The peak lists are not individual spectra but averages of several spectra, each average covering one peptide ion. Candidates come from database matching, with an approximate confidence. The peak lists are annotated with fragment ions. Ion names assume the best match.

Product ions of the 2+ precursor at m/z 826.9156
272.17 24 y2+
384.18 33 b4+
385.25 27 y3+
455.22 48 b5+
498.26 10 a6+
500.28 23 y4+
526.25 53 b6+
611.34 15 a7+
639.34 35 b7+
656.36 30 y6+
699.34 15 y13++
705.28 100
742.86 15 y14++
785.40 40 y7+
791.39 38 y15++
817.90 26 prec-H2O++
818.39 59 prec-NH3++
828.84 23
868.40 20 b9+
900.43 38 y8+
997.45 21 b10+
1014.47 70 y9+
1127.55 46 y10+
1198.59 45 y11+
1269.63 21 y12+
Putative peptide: APSQAALNDEGVDLPR - high
Mods: none | Calculated monoisotopic mass: 1651.8166 Da | Intensity explained: 86% | Residues whose order the peaks leave open: G11-V12, P15-R16

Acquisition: Sample source (organism): Zea mays. Note that fragmentation was by CID.